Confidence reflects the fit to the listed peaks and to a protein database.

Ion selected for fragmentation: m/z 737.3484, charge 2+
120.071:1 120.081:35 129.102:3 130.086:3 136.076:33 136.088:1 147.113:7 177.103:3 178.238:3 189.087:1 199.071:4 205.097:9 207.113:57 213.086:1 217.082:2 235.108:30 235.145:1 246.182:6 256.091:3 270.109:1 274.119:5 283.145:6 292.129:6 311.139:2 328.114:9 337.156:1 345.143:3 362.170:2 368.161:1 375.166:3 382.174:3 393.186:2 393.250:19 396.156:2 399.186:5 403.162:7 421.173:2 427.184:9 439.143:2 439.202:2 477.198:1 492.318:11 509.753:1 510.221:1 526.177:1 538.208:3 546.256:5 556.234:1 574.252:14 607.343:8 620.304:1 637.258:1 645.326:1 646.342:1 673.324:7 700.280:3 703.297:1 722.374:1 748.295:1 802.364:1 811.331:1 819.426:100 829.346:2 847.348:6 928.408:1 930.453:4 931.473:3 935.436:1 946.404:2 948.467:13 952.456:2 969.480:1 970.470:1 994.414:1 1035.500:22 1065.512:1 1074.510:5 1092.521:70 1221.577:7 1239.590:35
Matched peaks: 147.113 y1, 246.182 y2, 393.250 y3, 492.318 y4, 607.343 y5, 722.374 y6, 819.426 y7, 948.467 y8, 1035.500 y9, 1092.521 y10, 1239.590 y11, 620.304 y11++, 235.108 b2, 382.174 b3, 439.202 b4, 129.102 y1-H2O, 130.086 y1-NH3, 930.453 y8-H2O, 1074.510 y10-H2O, 1221.577 y11-H2O, 637.258 b6-H2O, 207.113 a2, 177.103 internal-FG-CO, 189.087 internal-SE-CO, 199.071 internal-SE-H2O, 205.097 internal-FG, 213.086 internal-PD, 217.082 internal-SE, 274.119 internal-FGS-H2O, 283.145 internal-YF-CO, 292.129 internal-FGS, 311.139 internal-YF, 328.114 internal-PDD, 362.170 internal-DVF, 368.161 internal-YFG, 421.173 internal-FGSE, 427.184 internal-PDDV, 477.198 internal-DDVF, 574.252 internal-PDDVF, 673.324 internal-PDDVFV, 120.081 F immonium, 136.076 Y immonium
Proposed peptides:
1. AYFGSEPDDVFVK - confident, 99%
Formula: C69H96N14O22 | Monoisotopic mass: 1472.6824 Da | Precursor error: -0.1 ppm | Intensity explained: 88% | Bond coverage: 11 of 12 | Protein match: Spherulin-2A-like (LOC113507534, A0A7E5X190)

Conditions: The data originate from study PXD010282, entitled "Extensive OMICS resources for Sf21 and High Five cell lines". Species in the dataset: Spodoptera frugiperda and Trichoplusia ni. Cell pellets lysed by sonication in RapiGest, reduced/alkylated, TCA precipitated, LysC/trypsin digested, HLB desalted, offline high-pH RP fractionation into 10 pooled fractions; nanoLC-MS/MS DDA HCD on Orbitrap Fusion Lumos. Sample details: strain: High Five; material: cells; extract: tryptic peptides, high pH reversed-phase prefractionated; method: MaxQuant Andromeda peak list, HCD FTMS. The peptides come from proteins digested with trypsin. Peaks come from MaxQuant's processed lists, in which most multiply charged fragments are given as 1+.